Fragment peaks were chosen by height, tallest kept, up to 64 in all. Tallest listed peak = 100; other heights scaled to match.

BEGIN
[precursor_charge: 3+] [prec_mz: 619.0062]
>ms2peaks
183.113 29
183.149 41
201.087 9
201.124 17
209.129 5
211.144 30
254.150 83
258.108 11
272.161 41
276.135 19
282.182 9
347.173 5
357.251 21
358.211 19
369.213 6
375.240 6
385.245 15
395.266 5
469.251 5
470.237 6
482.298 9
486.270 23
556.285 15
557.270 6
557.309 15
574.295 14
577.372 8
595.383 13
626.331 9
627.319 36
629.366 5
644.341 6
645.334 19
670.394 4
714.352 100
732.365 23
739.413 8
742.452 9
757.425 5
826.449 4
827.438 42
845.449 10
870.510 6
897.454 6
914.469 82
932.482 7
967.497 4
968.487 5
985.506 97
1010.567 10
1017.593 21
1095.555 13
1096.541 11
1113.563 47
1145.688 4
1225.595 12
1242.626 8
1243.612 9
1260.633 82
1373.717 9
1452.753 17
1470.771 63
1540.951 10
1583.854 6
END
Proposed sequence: not identified
Measured neutral mass: 1853.997 Da

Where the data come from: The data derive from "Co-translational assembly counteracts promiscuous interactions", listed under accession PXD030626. The sample derives from Saccharomyces cerevisiae. The sample: material: affinity pull-down eluate. Proteins were cut into peptides with trypsin. Analysis was carried out on Orbitrap Fusion Lumos. These are deconvoluted peaks, so an ion of higher charge, the precursor included, can appear at its 1+ m/z.